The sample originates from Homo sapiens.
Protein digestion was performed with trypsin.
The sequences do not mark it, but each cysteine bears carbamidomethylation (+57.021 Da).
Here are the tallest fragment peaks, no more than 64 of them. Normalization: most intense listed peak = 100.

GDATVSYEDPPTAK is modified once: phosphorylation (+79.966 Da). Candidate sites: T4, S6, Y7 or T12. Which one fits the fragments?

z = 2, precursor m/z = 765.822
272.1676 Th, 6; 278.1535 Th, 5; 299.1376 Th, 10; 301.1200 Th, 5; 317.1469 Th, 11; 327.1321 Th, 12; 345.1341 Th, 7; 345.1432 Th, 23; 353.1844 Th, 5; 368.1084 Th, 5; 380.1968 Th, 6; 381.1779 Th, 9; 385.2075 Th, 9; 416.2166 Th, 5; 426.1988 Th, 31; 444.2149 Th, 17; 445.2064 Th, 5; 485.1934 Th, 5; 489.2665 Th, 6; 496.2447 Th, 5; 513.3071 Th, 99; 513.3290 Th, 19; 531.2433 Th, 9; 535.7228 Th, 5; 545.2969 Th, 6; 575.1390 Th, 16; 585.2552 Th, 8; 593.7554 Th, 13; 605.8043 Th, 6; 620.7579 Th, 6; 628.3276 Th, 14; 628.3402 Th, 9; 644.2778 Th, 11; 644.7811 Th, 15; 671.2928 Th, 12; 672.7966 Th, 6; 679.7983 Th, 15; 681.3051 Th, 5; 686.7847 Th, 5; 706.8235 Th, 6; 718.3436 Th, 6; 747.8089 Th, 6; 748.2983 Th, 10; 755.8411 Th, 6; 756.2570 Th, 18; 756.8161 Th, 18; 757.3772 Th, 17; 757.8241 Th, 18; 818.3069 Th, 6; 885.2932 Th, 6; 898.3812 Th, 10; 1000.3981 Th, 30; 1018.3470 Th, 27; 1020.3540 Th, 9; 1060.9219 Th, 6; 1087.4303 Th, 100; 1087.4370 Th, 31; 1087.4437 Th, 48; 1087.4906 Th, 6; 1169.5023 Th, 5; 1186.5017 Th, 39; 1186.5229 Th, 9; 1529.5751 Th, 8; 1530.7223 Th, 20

The modification sits at Y7, so the peptide is GDATVSY[Phospho]EDPPTAK. It is Y7, and not S6, that fits b6 at 531.2433 and y8 at 1000.3981. y8 at 1000.3981, y9 at 1087.4370 and y10 at 1186.5017 can be matched with the modification on Y7, but not with it on T4. Judged by y5 at 513.3071, y7 at 757.3772 and b9 at 1018.3470, the fit is to Y7 and not to T12.

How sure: almost certain
Matched peaks: 513.3071 y5, 628.3276 y6 +D, 757.3772 y7 +E, 1000.3981 y8 +Y[Phospho], 1087.4370 y9 +S, 1186.5017 y10 +V, 593.7554 y10 2+, 644.2778 y11 2+ +T, 679.7983 y12 2+ +A, 345.1432 b4, 444.2149 b5 +V, 531.2433 b6 +S, 1018.3470 b9 +Y[Phospho]ED, 671.2928 y12-NH3 2+, 327.1321 b4-H2O, 426.1988 b5-H2O, 756.2570 b7-H2O, 885.2932 b8-H2O, 317.1469 a4, 416.2166 a5, 756.8161 p-H2O 2+, 575.1390 internal SY[Phospho]ED, 644.7811 y11 2+ 13C